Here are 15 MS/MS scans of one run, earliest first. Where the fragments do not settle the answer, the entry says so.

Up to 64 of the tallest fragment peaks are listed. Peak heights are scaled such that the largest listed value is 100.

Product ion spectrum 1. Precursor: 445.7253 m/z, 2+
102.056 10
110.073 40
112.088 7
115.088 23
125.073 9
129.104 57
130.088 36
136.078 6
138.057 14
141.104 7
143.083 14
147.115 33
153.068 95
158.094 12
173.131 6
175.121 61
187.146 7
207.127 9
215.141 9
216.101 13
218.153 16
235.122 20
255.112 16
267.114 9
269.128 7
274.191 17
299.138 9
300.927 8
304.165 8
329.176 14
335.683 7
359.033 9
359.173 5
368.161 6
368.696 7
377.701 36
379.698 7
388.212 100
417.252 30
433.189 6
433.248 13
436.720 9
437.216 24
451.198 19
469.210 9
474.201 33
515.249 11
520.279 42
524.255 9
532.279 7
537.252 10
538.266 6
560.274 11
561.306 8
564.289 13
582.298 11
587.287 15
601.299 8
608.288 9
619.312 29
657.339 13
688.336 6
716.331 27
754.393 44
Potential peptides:
1. DRSDIER 0.99
Share of listed intensity explained: 36%
Bonds covered: 6 of 6
Order not shown by the fragments: none
Assignments: y1 (175.121); y2 (304.165); y3 (417.252); y4 (532.279); y5 (619.312); y6(2+) (388.212); b3 (359.173); b4 (474.201); b5 (587.287); b6 (716.331); y1-NH3 (158.094); y4-NH3 (515.249); y5-H2O (601.299); y6-NH3(2+) (379.698); b2-NH3 (255.112); a6 (688.336); precursor-H2O(2+) (436.720); precursor-NH3(2+) (437.216); immonium E (102.056); immonium R-NH3 (112.088)

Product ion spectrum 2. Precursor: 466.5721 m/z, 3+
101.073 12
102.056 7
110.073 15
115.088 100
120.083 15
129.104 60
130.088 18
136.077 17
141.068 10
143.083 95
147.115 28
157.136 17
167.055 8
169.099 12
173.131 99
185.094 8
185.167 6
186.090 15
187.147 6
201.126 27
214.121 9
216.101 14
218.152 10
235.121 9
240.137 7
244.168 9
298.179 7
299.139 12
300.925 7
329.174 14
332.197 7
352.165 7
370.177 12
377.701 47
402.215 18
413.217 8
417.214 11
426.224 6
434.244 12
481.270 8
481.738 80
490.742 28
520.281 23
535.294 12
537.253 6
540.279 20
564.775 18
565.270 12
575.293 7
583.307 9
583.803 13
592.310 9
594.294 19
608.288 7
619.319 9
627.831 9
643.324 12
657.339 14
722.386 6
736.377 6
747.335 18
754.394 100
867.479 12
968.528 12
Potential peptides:
1. GYEVPEYGRQAK at M+1 0.45
Assignments: y1 (147.115); y2 (218.152); y6 (722.386); y7(2+) (426.224); y1-H2O (129.104); y1-NH3 (130.088); y2-NH3 (201.126); y7-H2O(2+) (417.214); immonium E (102.056); immonium Y (136.077)

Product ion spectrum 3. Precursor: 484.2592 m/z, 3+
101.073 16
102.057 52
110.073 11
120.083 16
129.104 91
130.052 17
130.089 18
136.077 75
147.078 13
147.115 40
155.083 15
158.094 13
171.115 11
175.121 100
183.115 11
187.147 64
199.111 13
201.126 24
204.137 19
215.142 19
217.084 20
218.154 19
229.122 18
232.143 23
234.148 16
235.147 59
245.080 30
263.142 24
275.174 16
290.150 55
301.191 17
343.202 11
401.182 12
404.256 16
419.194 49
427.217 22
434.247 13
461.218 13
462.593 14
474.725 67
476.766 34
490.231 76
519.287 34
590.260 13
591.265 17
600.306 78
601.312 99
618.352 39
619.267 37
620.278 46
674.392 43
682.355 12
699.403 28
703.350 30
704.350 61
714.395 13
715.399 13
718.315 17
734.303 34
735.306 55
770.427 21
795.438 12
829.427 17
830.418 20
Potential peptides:
1. M[Oxidation]ANKQELVDSVAK at M+2 0.90
Share of listed intensity explained: 21%
Bonds covered: 7 of 12
Order not shown by the fragments: M1-K4, Q5-E6, S10-V11
Assignments: y1 (147.115); y2 (218.154); y4 (404.256); y5 (519.287); y6 (618.352); b4 (461.218); b6 (718.315); y1-H2O (129.104); y1-NH3 (130.089); y2-NH3 (201.126); y7-NH3 (714.395); b2-CH4SO (155.083); immonium Q (101.073); immonium E (102.057); y7-NH3 iso1 (715.399)

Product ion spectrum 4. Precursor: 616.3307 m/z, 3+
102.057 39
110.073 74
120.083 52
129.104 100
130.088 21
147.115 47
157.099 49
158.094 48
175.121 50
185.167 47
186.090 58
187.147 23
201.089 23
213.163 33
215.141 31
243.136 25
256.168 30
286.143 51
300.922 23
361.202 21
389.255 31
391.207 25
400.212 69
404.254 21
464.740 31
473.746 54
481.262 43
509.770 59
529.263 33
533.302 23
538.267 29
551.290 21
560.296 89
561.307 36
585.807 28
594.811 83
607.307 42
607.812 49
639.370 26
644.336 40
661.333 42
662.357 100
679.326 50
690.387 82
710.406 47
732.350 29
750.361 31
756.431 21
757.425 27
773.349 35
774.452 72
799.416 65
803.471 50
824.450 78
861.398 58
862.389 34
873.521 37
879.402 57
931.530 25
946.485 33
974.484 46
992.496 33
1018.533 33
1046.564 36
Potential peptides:
1. HLQDGQAE[Dehydrated]LVLQEASVK 0.30
Assignments: y1 (147.115); y4 (404.254); y5 (533.302); y7 (774.452); y8 (873.521); b6 (679.326); b7 (750.361); b8 (861.398); b9 (974.484); y1-H2O (129.104); y1-NH3 (130.088); y6-NH3 (644.336); y7-H2O (756.431); y7-NH3 (757.425); b3-H2O (361.202); b7-H2O (732.350); a9 (946.485); immonium E (102.057); immonium H (110.073)

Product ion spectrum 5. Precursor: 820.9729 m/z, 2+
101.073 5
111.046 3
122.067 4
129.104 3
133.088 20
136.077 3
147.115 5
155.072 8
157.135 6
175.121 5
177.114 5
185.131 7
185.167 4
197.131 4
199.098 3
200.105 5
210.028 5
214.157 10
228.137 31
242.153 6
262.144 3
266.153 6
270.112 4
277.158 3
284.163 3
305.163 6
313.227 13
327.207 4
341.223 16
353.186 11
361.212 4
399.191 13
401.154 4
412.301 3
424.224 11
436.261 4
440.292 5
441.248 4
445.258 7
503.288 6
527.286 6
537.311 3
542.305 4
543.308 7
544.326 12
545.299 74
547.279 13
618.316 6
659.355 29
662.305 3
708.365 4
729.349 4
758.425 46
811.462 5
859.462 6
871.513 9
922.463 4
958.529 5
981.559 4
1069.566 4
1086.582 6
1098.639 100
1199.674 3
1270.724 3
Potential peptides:
1. QIQAIQVIQN[Deamidated]NIEK at M+1 0.35
Assignments: y1 (147.115); y4 (503.288); y5 (618.316); y7 (859.462); y8 (958.529); y9 (1086.582); y10 (1199.674); y11 (1270.724); b2 (242.153); b4 (441.248); y1-H2O (129.104); y6-NH3 (729.349); y9-NH3 (1069.566); b3-NH3 (353.186); b4-NH3 (424.224); b5-NH3 (537.311); a1 (101.073); a2 (214.157); precursor-H2O(2+) (811.462)

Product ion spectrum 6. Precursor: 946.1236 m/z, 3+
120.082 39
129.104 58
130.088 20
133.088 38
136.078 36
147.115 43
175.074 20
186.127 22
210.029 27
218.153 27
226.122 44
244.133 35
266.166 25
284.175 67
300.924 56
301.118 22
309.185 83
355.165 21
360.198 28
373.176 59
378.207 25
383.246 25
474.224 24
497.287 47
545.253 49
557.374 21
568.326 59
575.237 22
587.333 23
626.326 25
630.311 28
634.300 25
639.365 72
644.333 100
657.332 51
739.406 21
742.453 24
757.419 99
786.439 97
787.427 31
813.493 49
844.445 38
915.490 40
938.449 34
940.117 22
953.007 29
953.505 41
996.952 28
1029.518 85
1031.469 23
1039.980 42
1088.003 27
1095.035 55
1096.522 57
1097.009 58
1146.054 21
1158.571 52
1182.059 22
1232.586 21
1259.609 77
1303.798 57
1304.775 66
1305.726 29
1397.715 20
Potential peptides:
1. DKETAVISGSDLDNMTENEFAANVHK at M+1 0.80
2. DKETAVISGSDLDN[Deamidated]MTENEFAANVHK 0.15
Deamidation and a 13C precursor both add about 1 Da.
Assignments (first sequence): y1 (147.115); y2 (284.175); y3 (383.246); y4 (497.287); y5 (568.326); y6 (639.365); y7 (786.439); y8 (915.490); y9 (1029.518); y10 (1158.571); y11 (1259.609); y11(2+) (630.311); y19(2+) (1039.980); y20(2+) (1096.522); y21(2+) (1146.054); b2 (244.133); b3 (373.176); b4 (474.224); b6 (644.333); b7 (757.419); b8 (844.445); y1-H2O (129.104); y1-NH3 (130.088); y2-H2O (266.166); y19-NH3(2+) (1031.469); y20-NH3(2+) (1088.003); b2-H2O (226.122); b3-H2O (355.165); b6-H2O (626.326); b7-H2O (739.406); b13-H2O(2+) (657.332); precursor-NH3(3+) (940.117); immonium F (120.082)

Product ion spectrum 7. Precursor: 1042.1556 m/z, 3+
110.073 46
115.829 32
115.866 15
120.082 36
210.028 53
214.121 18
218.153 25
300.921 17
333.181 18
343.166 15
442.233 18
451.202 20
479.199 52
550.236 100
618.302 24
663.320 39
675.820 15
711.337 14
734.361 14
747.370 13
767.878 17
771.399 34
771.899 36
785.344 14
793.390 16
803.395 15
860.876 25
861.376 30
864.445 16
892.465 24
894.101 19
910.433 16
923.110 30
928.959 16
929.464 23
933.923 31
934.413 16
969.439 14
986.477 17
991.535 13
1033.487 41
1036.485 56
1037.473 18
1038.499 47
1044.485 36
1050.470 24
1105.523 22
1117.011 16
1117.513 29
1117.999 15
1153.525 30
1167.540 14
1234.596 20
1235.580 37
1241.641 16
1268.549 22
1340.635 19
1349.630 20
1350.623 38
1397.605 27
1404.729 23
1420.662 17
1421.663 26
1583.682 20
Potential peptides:
1. ATADSPIHVVAENVHWEDN[Deamidated]GAYTGETSPR 0.90
Share of listed intensity explained: 37%
Bonds covered: 11 of 28
Order not shown by the fragments: A1-H8, A11-V14, G20-A21, T23-R29
Assignments: y7 (747.370); y8 (910.433); y10 (1038.499); y11 (1153.525); y12 (1268.549); y13 (1397.605); y14 (1583.682); y15(2+) (860.876); y20(2+) (1117.011); b8 (793.390); b9 (892.465); b10 (991.535); b14 (1404.729); b15(2+) (771.399); b16(2+) (864.445); b17(2+) (928.959); b18(2+) (986.477); precursor-NH3(3+) (1036.485); int ENV (343.166); immonium H (110.073); b15(2+) iso1 (771.899); y15(2+) iso1 (861.376); b17(2+) iso1 (929.464); y20(2+) iso1 (1117.513)

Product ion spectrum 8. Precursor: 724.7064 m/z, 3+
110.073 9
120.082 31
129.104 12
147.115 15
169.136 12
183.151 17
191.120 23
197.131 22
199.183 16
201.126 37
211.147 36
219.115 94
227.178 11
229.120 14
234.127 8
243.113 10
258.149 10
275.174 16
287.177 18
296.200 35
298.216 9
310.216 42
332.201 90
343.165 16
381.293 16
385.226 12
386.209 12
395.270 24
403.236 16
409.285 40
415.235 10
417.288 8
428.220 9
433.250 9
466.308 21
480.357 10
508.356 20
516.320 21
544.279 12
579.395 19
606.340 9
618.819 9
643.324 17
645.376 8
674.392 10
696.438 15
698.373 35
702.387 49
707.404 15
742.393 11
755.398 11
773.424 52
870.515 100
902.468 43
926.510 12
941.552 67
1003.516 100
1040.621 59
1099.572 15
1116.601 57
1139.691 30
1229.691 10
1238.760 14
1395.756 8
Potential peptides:
1. DLNFTANPGDTVALVGHTGSGK at M+1 0.90
Share of listed intensity explained: 14%
Bonds covered: 8 of 21
Order not shown by the fragments: D1-L2, F4-A6, P8-V12, A13-L14, G16-G21
Assignments: y1 (147.115); y7 (643.324); y8 (742.393); y10 (926.510); y15(2+) (698.373); y16(2+) (755.398); b2 (229.120); b3 (343.165); y1-H2O (129.104); a2 (201.126); immonium H (110.073); immonium F (120.082)

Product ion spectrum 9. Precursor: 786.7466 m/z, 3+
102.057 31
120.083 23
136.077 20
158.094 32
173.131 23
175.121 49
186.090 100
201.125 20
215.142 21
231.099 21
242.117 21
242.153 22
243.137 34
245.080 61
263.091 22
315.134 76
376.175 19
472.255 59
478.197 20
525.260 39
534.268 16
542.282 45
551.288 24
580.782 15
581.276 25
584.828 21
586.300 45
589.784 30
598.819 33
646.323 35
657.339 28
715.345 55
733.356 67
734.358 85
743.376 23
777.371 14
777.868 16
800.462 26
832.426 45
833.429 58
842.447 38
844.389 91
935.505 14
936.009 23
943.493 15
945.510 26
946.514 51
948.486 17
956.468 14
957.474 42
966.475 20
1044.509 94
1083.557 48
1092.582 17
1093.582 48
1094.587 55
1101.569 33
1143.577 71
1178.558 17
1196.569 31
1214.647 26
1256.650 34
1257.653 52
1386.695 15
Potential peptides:
1. GRAEISEVTGTIVSIEENPAER at M+1 0.99
Share of listed intensity explained: 41%
Bonds covered: 12 of 21
Order not shown by the fragments: G1-E7, G10-T11, P19-E21
Assignments: y1 (175.121); y4 (472.255); y5 (586.300); y6 (715.345); y7 (844.389); y8 (957.474); y9 (1044.509); y10 (1143.577); y11 (1256.650); b7 (743.376); b8 (842.447); b9 (943.493); b11 (1101.569); b11(2+) (551.288); b12 (1214.647); y1-NH3 (158.094); b11-H2O (1083.557); b11-H2O(2+) (542.282); b12-H2O(2+) (598.819); immonium E (102.057); y11 iso1 (1257.653)

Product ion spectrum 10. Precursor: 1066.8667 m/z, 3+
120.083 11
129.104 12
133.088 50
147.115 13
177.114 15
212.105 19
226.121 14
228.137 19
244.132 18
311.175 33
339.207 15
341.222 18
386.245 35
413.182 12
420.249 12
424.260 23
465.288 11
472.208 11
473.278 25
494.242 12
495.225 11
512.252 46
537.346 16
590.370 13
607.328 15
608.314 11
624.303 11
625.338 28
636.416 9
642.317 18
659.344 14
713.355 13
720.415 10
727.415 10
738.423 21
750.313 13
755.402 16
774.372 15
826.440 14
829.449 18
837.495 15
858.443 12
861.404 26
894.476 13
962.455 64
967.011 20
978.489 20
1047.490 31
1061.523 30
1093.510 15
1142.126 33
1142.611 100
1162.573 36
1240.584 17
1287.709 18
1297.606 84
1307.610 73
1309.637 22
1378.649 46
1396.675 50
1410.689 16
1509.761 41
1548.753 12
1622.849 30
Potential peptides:
1. AATLFQEGLKEVGENQATFTVTSDADSPAAK at M+2 0.45
2. AATLFQEGLKEVGEN[Deamidated]QATFTVTSDADSPAAK at M+1 0.35
3. AATLFQEGLKEVGENQ[Deamidated]ATFTVTSDADSPAAK at M+1 0.10
Deamidation and a 13C precursor both add about 1 Da.
Assignments (first sequence): y1 (147.115); y4 (386.245); y5 (473.278); y7 (659.344); y8 (774.372); y9 (861.404); y10 (962.455); y11 (1061.523); y12 (1162.573); y13 (1309.637); y14 (1410.689); b3 (244.132); b12 (1287.709); b16(2+) (858.443); y1-H2O (129.104); y5-H2O(2+) (228.137); y7-NH3 (642.317); b3-H2O (226.121); b4-H2O (339.207); immonium F (120.083)

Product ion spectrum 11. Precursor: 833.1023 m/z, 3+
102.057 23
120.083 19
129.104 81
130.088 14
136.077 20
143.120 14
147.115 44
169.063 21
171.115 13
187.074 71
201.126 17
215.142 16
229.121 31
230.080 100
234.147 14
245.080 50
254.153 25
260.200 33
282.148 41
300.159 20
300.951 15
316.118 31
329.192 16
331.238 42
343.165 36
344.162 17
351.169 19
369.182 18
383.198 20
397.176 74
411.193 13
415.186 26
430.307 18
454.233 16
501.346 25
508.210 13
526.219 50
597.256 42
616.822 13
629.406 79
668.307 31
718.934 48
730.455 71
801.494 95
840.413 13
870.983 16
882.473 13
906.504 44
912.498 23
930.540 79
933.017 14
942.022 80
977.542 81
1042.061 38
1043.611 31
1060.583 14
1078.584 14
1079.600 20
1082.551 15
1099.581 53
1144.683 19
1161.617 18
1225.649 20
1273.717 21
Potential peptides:
1. EGLDEAAAN[Ammonia-loss]ELKETLEATGAAVALK 0.70
Assignments: y1 (147.115); y2 (260.200); y3 (331.238); y4 (430.307); y5 (501.346); y7 (629.406); y8 (730.455); y9 (801.494); y10 (930.540); y13 (1273.717); y17(2+) (870.983); y18(2+) (906.504); y19(2+) (942.022); y20(2+) (977.542); y21(2+) (1042.061); y22(2+) (1099.581); b2 (187.074); b3 (300.159); b4 (415.186); y1-H2O (129.104); y1-NH3 (130.088); y19-H2O(2+) (933.017); b2-H2O (169.063); b3-H2O (282.148); b4-H2O (397.176); b5-H2O (526.219); b6-H2O (597.256); a1 (102.057); int GL-CO (143.120); int GL (171.115); int LD-CO (201.126); int TL (215.142); int LD (229.121); int DE (245.080); int DEA (316.118); int EAAA (343.165); int AN[Ammonia-loss]EL (411.193)

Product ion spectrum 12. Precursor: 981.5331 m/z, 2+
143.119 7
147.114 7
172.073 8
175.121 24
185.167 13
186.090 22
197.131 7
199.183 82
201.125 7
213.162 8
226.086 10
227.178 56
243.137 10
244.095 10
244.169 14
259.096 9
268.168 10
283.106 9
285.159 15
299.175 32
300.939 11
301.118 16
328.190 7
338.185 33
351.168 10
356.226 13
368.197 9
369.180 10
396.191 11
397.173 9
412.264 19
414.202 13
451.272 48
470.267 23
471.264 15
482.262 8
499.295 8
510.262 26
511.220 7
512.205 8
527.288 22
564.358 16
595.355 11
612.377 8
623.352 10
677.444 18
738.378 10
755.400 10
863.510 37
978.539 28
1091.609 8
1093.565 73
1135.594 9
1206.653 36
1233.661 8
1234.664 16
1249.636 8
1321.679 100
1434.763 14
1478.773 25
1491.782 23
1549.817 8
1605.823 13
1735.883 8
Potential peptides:
1. LIENGIDIDDGELIIYR at M+1 0.99
Share of listed intensity explained: 69%
Bonds covered: 14 of 16
Order not shown by the fragments: G11-E12
Assignments: y1 (175.121); y2 (338.185); y3 (451.272); y4 (564.358); y5 (677.444); y7 (863.510); y8 (978.539); y9 (1093.565); y10 (1206.653); y11 (1321.679); y12 (1434.763); y13 (1491.782); y14 (1605.823); b2 (227.178); b3 (356.226); b4 (470.267); b5 (527.288); b7 (755.400); b5-NH3 (510.262); b6-NH3 (623.352); b7-NH3 (738.378); a2 (199.183); a5 (499.295); int NG (172.073); int EN-H2O (226.086); int IE (243.137); int EN (244.095); int ENG-H2O (283.106); int NGI (285.159); int ENG (301.118); int IENG (414.202)

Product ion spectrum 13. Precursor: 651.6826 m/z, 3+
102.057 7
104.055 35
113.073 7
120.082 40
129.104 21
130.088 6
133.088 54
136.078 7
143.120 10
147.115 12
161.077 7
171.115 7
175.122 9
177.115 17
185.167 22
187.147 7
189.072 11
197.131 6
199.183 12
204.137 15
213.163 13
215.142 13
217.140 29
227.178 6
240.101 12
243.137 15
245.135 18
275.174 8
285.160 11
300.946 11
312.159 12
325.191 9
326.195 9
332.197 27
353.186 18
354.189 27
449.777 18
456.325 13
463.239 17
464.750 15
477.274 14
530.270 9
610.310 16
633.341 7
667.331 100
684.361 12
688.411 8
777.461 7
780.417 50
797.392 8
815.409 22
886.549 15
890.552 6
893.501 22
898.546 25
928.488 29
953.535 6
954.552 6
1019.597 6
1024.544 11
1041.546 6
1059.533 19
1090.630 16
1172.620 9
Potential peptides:
1. MIKEPDTLMLIGFMGAGK at M+1 0.99
Share of listed intensity explained: 60%
Bonds covered: 12 of 17
Order not shown by the fragments: M1-I2, K3-T7
Assignments: y1 (147.115); y2 (204.137); y3 (275.174); y4 (332.197); y5 (463.239); y6 (610.310); y7 (667.331); y8 (780.417); y9 (893.501); y10 (1024.544); b2 (245.135); b7 (815.409); b8 (928.488); b8(2+) (464.750); b9 (1059.533); b9(2+) (530.270); b10 (1172.620); y1-H2O (129.104); y1-NH3 (130.088); b7-H2O (797.392); a2 (217.140); int IG-CO (143.120); int MG-CO (161.077); int IG (171.115); int TL-CO (187.147); int MG (189.072); int TL-H2O (197.131); int LI-CO (199.183); int TL (215.142); int LI (227.178); immonium E (102.057); immonium M (104.055); immonium F (120.082)

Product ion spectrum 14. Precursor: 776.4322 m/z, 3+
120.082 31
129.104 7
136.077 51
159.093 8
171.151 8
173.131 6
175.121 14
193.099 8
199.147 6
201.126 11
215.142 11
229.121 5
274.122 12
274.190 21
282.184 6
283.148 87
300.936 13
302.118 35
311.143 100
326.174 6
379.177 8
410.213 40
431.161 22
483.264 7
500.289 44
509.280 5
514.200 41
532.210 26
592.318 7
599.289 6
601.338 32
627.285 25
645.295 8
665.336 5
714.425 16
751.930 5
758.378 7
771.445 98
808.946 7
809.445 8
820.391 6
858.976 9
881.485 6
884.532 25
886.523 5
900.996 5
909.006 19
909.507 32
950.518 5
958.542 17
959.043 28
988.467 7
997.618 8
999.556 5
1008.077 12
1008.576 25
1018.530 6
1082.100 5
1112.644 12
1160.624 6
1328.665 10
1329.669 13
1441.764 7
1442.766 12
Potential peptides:
1. YFVVTVDFNKDLIGLTPEVR at M+2 0.90
2. YFVVTVDFN[Deamidated]KDLIGLTPEVR at M+1 0.05
Deamidation and a 13C precursor both add about 1 Da.
Share of listed intensity explained: 74%
Bonds covered: 13 of 19
Order not shown by the fragments: Y1-F2, T5-V6, D7-K10, P17-E18
Assignments (first sequence): y1 (175.121); y2 (274.190); y4 (500.289); y5 (601.338); y6 (714.425); y7 (771.445); y8 (884.532); y9 (997.618); y10 (1112.644); y14(2+) (808.946); y16(2+) (909.006); y17(2+) (958.542); y18(2+) (1008.077); b2 (311.143); b3 (410.213); b4 (509.280); b11 (1328.665); b12 (1441.764); y4-NH3 (483.264); y18-NH3(2+) (999.556); b5-H2O (592.318); a2 (283.148); int VV-CO (171.151); int VT-CO (173.131); int VV (199.147); int VT (201.126); int LT (215.142); int DL (229.121); int PEV (326.174); immonium F (120.082); immonium Y (136.077); y14(2+) iso1 (809.445); y16(2+) iso1 (909.507); y17(2+) iso1 (959.043); y18(2+) iso1 (1008.576); b11 iso1 (1329.669); b12 iso1 (1442.766)

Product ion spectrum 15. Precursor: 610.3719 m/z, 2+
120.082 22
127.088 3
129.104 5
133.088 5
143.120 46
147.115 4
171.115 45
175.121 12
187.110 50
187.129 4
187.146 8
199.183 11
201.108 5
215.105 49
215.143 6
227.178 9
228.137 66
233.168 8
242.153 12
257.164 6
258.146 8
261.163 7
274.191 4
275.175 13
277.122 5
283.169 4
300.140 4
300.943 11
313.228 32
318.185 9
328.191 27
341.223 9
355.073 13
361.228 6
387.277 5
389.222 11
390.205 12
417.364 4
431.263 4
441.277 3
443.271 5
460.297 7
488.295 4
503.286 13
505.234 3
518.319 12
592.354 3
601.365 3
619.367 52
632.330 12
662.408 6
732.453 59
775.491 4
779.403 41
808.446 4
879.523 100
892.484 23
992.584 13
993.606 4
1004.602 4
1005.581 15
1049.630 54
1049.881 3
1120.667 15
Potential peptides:
1. VAGLFLTMIVR 0.99
Share of listed intensity explained: 60%
Bonds covered: 10 of 10
Order not shown by the fragments: none
Assignments: y1 (175.121); y2 (274.191); y3 (387.277); y4 (518.319); y5 (619.367); y6 (732.453); y7 (879.523); y9 (1049.630); y10 (1120.667); b2 (171.115); b3 (228.137); b4 (341.223); b5 (488.295); y2-NH3 (257.164); y7-H2O(2+) (431.263); a2 (143.120); a4 (313.228); a5 (460.297); precursor-H2O(2+) (601.365); int LT-CO (187.146); int LT (215.143); int LF-CO (233.168); int AGL (242.153); int LF (261.163); int GLF (318.185); int AGLF (389.222); immonium F (120.082)

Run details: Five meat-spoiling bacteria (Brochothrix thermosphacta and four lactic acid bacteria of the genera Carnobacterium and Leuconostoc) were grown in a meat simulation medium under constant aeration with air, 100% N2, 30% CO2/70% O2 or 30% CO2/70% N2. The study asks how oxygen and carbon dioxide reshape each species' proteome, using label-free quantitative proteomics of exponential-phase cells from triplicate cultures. Experimental condition: material: bacterial cells; medium: meat simulation medium; time: exponential growth phase. Protease for the digest: trypsin. Fragmentation: HCD; instrument: Q Exactive HF-X.